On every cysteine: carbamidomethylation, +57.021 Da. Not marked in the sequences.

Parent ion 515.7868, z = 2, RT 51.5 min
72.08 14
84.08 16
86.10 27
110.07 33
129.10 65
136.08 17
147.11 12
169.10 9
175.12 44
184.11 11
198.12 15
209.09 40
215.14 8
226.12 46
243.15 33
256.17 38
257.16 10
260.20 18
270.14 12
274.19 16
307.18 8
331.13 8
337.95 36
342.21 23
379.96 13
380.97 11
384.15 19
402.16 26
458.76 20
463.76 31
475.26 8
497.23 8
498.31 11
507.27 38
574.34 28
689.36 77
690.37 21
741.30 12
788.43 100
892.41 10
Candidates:
#1 NKVDVNVSR [secure, 98%]
Modifications: none; Explained intensity: 46%; Bond coverage: 6 of 8; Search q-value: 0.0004; From protein: Glutamate--tRNA ligase, cytoplasmic (GUS1, P46655); Position in protein: 140-148; Organism: Saccharomyces cerevisiae; Precursor neutral mass: 1029.559 Da; Order taken from the database: N6-S8
Fragment ions: 175.12: y(1), 475.26: y(4), 574.34: y(5), 689.36: y(6), 788.43: y(7), 458.76: y(8)²⁺, 243.15: b(2), 342.21: b(3), 226.12: b(2)-NH3, 270.14: b(5)-NH3²⁺, 507.27: precursor-NH3²⁺, 72.08: imm. V, 84.08: imm. K-NH3

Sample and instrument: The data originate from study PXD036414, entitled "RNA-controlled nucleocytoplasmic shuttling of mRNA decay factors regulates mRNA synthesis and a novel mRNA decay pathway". Material from Saccharomyces cerevisiae was analysed. Sample conditions: treatment: anti-FLAG pull-down (bait Xrn1-FLAG); extract: SDS-PAGE in-gel tryptic digest. The digesting enzyme was trypsin. Fragmentation was carried out by HCD, with Q Exactive as the instrument.